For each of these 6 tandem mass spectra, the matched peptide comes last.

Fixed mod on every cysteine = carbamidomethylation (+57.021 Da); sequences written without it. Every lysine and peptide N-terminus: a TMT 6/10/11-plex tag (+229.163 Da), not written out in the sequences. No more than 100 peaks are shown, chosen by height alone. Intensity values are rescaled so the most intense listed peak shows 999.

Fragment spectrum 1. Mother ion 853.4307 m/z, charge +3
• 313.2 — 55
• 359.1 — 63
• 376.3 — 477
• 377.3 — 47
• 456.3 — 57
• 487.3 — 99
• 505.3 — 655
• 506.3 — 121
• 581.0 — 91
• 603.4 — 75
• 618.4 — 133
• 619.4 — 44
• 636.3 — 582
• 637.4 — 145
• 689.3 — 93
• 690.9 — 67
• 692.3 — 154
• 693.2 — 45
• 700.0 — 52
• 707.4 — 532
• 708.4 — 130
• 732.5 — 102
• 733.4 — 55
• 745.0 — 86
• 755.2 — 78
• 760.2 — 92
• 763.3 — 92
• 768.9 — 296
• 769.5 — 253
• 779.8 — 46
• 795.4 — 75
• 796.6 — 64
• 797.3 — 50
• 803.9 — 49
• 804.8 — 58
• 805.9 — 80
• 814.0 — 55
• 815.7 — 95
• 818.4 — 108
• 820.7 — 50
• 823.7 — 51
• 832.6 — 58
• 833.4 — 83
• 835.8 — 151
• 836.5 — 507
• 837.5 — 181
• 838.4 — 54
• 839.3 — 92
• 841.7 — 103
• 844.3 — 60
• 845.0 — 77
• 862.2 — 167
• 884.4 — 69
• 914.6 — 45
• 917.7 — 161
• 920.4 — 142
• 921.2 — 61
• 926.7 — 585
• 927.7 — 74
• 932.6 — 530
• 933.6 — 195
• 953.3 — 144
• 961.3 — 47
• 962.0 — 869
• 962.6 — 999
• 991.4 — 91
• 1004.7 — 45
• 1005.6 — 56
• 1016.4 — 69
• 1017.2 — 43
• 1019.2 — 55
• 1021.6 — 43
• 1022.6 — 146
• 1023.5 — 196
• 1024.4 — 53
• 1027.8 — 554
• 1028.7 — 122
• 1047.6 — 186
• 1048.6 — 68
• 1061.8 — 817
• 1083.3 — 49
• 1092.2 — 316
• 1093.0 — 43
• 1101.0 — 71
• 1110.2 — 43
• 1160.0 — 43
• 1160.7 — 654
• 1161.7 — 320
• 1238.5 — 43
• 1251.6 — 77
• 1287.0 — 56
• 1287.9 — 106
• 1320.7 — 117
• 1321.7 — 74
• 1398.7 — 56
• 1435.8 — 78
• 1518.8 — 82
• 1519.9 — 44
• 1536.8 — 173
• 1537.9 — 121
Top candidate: LLFETVDICDTWEAMEK, near certain
Ion assignments:
| m/z | ion |
|---|---|
| 376.3 | y(1) |
| 377.3 | y(1) isotope |
| 456.3 | b(2) |
| 487.3 | y(2)-H2O |
| 505.3 | y(2) |
| 506.3 | y(2) isotope |
| 581.0 | b(8)++ |
| 603.4 | b(3) |
| 618.4 | y(3)-H2O |
| 636.3 | y(3) |
| 637.4 | y(3) isotope |
| 689.3 | y(4)-H2O |
| 690.9 | y(9)-H2O++ |
| 700.0 | y(9)++ |
| 707.4 | y(4) |
| 708.4 | y(4) isotope |
| 732.5 | b(4) |
| 733.4 | b(4) isotope |
| 760.2 | b(11)-H2O++ |
| 768.9 | b(11)++ |
| 814.0 | y(11)++ |
| 818.4 | y(5)-H2O |
| 833.4 | b(5) |
| 836.5 | y(5) |
| 837.5 | y(5) isotope |
| 862.2 | b(12)++ |
| 914.6 | b(6)-H2O |
| 917.7 | b(13)-H2O++ |
| 926.7 | b(13)++ |
| 932.6 | b(6) |
| 933.6 | b(6) isotope |
| 962.0 | b(14)++ |
| 1005.6 | y(6)-NH3 |
| 1022.6 | y(6) |
| 1027.8 | b(15)++ |
| 1047.6 | b(7) |
| 1048.6 | b(7) isotope |
| 1092.2 | b(16)++ |
| 1160.7 | b(8) |
| 1161.7 | b(8) isotope |
| 1238.5 | y(8) |
| 1320.7 | b(9) |
| 1321.7 | b(9) isotope |
| 1398.7 | y(9) |
| 1435.8 | b(10) |
| 1518.8 | b(11)-H2O |
| 1519.9 | b(11)-H2O isotope |
| 1536.8 | b(11) |
| 1537.9 | b(11) isotope |

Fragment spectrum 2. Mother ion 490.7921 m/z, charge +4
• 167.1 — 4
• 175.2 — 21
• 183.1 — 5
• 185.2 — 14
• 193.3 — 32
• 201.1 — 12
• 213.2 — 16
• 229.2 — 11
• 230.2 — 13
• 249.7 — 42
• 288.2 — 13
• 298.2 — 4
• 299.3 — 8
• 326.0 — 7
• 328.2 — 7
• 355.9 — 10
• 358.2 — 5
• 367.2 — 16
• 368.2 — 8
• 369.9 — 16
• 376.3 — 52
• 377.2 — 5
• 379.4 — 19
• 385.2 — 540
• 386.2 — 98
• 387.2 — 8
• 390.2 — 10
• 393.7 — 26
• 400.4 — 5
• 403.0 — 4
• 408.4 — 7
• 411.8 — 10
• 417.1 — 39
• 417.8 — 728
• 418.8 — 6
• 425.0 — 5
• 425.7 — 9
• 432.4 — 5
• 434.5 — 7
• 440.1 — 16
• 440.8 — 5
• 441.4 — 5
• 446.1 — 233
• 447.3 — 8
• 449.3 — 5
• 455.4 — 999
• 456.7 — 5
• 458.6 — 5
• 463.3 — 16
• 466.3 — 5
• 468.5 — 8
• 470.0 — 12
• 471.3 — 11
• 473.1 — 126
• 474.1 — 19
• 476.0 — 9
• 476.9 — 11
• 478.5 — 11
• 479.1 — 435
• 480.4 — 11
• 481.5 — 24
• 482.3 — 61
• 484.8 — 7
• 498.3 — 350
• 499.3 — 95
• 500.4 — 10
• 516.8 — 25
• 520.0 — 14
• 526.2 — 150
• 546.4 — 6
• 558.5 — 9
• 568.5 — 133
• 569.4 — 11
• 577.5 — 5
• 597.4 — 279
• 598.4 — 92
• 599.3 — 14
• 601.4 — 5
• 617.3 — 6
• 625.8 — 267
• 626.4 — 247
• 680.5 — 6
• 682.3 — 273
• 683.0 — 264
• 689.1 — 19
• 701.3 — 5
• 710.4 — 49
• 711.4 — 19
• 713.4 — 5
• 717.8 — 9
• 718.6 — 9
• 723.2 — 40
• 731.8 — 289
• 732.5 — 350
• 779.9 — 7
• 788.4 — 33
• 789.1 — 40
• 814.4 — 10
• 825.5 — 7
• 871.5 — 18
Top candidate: QILEREHDLVLPIR, near certain
Ion assignments:
| m/z | ion |
|---|---|
| 175.2 | y(1) |
| 193.3 | y(3)++ |
| 249.7 | y(4)++ |
| 385.2 | y(3) |
| 386.2 | y(3) isotope |
| 417.8 | b(8)+++ |
| 455.4 | b(9)+++ |
| 473.1 | y(8)-H2O++ or y(8)-NH3++ |
| 498.3 | y(4) |
| 499.3 | y(4) isotope |
| 526.2 | b(11)+++ |
| 568.5 | b(7)++ |
| 597.4 | y(5) |
| 598.4 | y(5) isotope |
| 625.8 | b(8)++ |
| 682.3 | b(9)++ |
| 710.4 | y(6) |
| 711.4 | y(6) isotope |
| 731.8 | b(10)++ |
| 788.4 | b(11)++ |

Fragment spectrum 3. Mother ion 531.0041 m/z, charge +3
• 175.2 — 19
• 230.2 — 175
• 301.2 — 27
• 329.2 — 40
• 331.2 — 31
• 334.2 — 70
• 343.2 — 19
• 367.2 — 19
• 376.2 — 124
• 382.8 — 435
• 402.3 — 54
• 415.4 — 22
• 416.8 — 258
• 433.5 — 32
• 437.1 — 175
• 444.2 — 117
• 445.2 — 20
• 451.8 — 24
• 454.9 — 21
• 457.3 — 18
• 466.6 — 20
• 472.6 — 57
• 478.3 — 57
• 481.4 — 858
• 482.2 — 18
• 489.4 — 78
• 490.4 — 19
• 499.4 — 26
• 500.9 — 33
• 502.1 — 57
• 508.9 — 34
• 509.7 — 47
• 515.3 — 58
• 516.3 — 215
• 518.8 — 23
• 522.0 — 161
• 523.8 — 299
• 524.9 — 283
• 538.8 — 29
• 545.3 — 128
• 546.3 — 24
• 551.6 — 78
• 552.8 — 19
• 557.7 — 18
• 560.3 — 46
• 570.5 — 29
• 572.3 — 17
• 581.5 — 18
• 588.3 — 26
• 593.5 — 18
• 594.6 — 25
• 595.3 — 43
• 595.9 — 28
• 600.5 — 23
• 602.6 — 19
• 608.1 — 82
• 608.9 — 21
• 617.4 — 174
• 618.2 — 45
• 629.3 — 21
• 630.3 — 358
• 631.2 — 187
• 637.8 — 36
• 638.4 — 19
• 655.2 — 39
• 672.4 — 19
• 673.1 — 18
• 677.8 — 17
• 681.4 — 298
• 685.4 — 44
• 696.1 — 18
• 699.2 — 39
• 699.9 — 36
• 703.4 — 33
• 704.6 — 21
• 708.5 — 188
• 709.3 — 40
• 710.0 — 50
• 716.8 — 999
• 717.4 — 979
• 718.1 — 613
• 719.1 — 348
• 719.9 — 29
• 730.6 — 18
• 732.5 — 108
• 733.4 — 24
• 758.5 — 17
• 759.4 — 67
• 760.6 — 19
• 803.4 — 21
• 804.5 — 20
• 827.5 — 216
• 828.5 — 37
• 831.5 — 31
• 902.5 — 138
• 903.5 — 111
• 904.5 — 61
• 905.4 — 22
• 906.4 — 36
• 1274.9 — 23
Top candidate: TALDEVKK, near certain
Ion assignments:
| m/z | ion |
|---|---|
| 331.2 | b(1) |
| 376.2 | y(1) |
| 402.3 | b(2) |
| 416.8 | y(3)++ |
| 481.4 | y(4)++ |
| 515.3 | b(3) |
| 538.8 | y(5)++ |
| 630.3 | b(4) |
| 759.4 | b(5) |
| 760.6 | b(5) isotope |

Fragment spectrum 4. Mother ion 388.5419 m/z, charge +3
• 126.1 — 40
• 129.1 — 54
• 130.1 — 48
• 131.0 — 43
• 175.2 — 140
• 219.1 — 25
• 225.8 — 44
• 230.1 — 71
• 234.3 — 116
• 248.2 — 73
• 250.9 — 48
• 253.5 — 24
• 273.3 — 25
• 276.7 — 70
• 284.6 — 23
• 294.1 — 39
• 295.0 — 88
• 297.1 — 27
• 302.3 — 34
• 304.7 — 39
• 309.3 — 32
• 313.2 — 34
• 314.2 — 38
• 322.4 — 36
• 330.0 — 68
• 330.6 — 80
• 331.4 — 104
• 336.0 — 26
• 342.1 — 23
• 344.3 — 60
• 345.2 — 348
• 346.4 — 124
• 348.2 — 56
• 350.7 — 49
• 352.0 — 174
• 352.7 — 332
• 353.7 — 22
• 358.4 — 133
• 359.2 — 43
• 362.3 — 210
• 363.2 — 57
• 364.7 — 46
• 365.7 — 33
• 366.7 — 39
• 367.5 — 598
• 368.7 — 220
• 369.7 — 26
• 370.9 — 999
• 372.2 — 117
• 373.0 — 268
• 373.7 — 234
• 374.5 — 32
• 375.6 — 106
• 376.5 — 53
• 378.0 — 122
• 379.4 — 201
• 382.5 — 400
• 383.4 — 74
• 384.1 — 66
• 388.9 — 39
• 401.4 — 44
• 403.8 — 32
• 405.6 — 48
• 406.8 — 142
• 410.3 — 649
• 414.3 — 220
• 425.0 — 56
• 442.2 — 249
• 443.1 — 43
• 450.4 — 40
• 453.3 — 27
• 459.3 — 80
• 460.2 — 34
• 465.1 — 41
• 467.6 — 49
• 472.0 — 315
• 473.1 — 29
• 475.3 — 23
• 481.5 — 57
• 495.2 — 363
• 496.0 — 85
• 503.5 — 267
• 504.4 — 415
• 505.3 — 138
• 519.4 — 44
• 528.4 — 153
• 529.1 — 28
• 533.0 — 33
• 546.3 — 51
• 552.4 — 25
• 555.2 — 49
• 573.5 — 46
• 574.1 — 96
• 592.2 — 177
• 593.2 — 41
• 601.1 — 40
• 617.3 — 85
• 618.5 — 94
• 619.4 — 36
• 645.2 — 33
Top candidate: DCSIQRR, very likely
Ion assignments:
| m/z | ion |
|---|---|
| 175.2 | y(1) |
| 330.6 | y(5)++ |
| 331.4 | y(2) |
| 345.2 | b(1) |
| 382.5 | prec-H2O+++ |
| 410.3 | y(6)++ |
| 442.2 | y(3)-NH3 |
| 443.1 | y(3)-NH3 isotope |
| 459.3 | y(3) |
| 460.2 | y(3) isotope |
| 495.2 | b(6)++ |
| 592.2 | b(3) |
| 593.2 | b(3) isotope |

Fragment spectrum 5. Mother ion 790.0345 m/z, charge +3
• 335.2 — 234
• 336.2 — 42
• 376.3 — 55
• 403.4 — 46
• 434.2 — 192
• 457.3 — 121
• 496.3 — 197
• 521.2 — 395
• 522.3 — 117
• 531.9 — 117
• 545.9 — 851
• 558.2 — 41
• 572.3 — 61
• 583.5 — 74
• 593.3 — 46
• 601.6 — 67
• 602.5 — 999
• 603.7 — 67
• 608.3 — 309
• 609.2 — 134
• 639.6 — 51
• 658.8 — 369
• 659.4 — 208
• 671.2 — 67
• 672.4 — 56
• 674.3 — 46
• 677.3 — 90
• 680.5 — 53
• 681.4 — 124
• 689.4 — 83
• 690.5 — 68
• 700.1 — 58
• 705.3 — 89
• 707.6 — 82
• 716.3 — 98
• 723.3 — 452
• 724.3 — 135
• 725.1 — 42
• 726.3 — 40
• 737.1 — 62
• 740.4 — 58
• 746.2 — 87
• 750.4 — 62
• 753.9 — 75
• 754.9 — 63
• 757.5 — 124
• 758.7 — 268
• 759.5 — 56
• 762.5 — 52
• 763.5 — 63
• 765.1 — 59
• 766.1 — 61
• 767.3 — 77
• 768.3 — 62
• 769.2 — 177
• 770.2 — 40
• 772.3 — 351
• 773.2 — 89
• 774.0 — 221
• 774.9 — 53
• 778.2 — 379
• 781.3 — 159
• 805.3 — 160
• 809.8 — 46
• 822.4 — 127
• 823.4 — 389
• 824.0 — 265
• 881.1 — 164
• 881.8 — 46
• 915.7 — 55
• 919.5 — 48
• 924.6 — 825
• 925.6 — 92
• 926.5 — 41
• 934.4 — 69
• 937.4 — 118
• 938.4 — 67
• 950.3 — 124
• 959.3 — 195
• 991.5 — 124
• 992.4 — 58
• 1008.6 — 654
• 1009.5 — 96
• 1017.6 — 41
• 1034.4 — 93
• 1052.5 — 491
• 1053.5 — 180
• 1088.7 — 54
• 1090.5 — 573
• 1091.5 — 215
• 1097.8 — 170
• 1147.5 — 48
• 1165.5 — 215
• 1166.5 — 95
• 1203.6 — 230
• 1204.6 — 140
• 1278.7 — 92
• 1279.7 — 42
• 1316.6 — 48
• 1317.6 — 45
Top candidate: DNM[Oxidation]AQEGVILDDVDSSVCR, near certain
Ion assignments:
| m/z | ion |
|---|---|
| 335.2 | y(2) |
| 434.2 | y(3) |
| 521.2 | y(4) |
| 522.3 | y(4) isotope |
| 545.9 | b(8)++ |
| 583.5 | y(10)++ |
| 602.5 | b(9)++ |
| 608.3 | y(5) |
| 609.2 | y(5) isotope |
| 658.8 | b(10)++ |
| 677.3 | b(4) |
| 689.4 | y(12)++ |
| 705.3 | y(6)-H2O |
| 716.3 | b(11)++ |
| 723.3 | y(6) |
| 724.3 | y(6) isotope |
| 805.3 | b(5) |
| 822.4 | y(7) |
| 823.4 | b(13)++ |
| 881.1 | b(14)++ |
| 919.5 | y(8)-H2O |
| 924.6 | b(15)++ |
| 934.4 | b(6) |
| 937.4 | y(8) |
| 938.4 | y(8) isotope |
| 991.5 | b(7) |
| 992.4 | b(7) isotope |
| 1008.6 | b(17)-H2O++ |
| 1017.6 | b(17)++ |
| 1052.5 | y(9) |
| 1053.5 | y(9) isotope |
| 1090.5 | b(8) |
| 1091.5 | b(8) isotope |
| 1097.8 | b(18)++ |
| 1147.5 | y(10)-H2O |
| 1165.5 | y(10) |
| 1166.5 | y(10) isotope |
| 1203.6 | b(9) |
| 1204.6 | b(9) isotope |
| 1278.7 | y(11) |
| 1279.7 | y(11) isotope |
| 1316.6 | b(10) |
| 1317.6 | b(10) isotope |

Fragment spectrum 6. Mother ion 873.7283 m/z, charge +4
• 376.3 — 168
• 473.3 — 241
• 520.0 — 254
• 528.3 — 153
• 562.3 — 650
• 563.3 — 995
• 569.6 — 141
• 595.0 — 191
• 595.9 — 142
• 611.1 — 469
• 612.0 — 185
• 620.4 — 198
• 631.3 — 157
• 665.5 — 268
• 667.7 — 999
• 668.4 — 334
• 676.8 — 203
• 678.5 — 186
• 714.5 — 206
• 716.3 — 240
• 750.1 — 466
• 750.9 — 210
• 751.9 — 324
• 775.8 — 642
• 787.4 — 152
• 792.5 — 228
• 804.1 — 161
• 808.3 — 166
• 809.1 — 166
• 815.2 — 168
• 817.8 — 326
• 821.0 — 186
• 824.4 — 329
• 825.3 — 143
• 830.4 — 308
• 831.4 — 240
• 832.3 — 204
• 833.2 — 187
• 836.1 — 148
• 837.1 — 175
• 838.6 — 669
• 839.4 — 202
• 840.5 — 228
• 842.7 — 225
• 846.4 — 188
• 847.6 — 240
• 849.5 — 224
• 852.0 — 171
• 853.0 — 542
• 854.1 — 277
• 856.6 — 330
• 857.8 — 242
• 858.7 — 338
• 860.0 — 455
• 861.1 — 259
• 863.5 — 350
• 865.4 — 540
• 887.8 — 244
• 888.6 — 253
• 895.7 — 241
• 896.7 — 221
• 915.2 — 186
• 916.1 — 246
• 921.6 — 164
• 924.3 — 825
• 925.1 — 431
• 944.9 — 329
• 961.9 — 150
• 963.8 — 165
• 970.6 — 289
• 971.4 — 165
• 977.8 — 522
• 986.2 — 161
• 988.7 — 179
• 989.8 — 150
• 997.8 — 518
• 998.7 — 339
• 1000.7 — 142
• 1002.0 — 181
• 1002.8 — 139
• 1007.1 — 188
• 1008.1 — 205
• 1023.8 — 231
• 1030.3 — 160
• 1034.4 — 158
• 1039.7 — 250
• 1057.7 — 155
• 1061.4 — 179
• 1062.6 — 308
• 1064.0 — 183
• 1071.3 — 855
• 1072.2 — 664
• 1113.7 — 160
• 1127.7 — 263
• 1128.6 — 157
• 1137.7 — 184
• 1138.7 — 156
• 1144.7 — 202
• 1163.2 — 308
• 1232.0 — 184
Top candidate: GAGLENPVAVTIFFGANDSTLKDENPK, near certain
Ion assignments:
| m/z | ion |
|---|---|
| 376.3 | y(1) |
| 473.3 | y(2) |
| 528.3 | b(4) |
| 716.3 | y(4) |
| 750.1 | b(13)++ |
| 852.0 | b(15)++ |
| 860.0 | y(11)++ |
| 887.8 | b(16)++ |
| 924.3 | y(13)++ |
| 944.9 | b(17)++ |
| 997.8 | y(14)++ |
| 1002.0 | b(18)++ |
| 1071.3 | y(15)++ |
| 1127.7 | y(16)++ |
| 1137.7 | b(10) |
| 1138.7 | b(10) isotope |

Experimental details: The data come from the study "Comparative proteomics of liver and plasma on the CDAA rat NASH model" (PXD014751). Organism: Rattus norvegicus. Experimental condition: strain: Han Wistar (RjHan:WI); time: 12 weeks on diet; diet: CDAA and CSAA animals mixed in one TMT plex. Enzyme: trypsin. The instrument was Orbitrap Fusion Lumos, and the fragmentation method was CID. MS2 resolution: low (0.5 m/z tolerance).